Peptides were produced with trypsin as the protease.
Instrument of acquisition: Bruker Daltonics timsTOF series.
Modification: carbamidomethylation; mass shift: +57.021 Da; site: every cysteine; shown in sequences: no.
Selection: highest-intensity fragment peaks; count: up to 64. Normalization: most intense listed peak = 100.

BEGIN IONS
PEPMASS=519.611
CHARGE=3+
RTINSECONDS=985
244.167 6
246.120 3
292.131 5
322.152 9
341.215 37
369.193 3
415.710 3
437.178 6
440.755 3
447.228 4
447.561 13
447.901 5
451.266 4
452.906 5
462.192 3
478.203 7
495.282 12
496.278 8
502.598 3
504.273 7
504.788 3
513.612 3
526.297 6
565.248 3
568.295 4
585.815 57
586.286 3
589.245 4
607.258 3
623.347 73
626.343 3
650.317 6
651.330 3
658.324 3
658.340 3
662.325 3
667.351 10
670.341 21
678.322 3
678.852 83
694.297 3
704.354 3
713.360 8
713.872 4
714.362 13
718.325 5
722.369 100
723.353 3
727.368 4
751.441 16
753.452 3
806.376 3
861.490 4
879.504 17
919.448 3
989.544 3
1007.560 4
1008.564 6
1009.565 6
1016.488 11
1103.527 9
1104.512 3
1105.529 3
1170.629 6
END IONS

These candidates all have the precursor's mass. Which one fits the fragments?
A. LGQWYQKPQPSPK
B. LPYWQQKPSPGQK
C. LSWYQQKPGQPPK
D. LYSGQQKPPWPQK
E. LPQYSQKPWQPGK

Candidate C. b and y ions matched in the spectrum: 2 for A, 1 for B, 13 for C, 4 for D and 1 for E.

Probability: 0.99
Annotated peaks:
ion	m/z
y2	244.167
y3	341.215
b3-H2O	369.193
int(SWY)	437.178
y4-H2O	451.266
y11 3+	452.906
int(WYQ)	478.203
precursor-H2O 3+	513.612
y5	526.297
y10 2+	585.815
y6	623.347
y11-NH3 2+	670.341
b5	678.322
y11 2+	678.852
y12-H2O 2+	713.360
y12 2+	722.369
y7	751.441
b6	806.376
y8	879.504
y9	1007.560
y10	1170.629